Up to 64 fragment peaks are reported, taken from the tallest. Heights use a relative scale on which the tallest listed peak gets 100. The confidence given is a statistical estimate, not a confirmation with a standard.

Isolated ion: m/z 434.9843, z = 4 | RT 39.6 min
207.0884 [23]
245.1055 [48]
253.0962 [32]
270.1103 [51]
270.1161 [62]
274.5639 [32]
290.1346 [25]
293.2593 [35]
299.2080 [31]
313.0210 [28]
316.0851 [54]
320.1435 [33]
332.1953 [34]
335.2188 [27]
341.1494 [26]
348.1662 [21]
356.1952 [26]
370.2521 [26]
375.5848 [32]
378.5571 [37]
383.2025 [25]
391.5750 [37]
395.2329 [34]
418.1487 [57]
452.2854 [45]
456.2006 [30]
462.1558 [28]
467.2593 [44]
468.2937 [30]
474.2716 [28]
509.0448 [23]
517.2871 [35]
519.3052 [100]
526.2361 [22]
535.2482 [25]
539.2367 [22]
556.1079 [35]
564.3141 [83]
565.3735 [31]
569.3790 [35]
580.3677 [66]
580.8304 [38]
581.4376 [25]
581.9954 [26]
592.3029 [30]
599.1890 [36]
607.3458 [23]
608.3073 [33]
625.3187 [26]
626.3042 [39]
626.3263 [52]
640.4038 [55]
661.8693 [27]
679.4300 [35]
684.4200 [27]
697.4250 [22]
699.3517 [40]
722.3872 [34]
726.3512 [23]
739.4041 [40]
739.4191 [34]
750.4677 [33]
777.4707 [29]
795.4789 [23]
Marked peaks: y9(2+) at 519.31; y2 at 270.12; y5 at 626.33; y6 at 739.40; y6-NH3 at 722.39; y5-H2O at 608.31; y2-NH3 at 253.10; y12(2+) at 661.87; a2 at 290.13; y3 at 383.20
Candidates:
* MWPGDIKAVLDKLHN (prob. 0.90)
Modified residues: none
Formula: C79H125N21O21S
Monoisotopic mass: 1735.9080 Da
Intensity explained: 19%
Bond coverage: 6 of 14
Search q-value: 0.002
Neutral mass: 1735.908 Da

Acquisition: The sample is from Mus musculus. Recorded for this sample: material: pancreas; extract: endogenous peptide extract. Sample preparation did not include digestion with a protease. Spectrometer: timsTOF HT.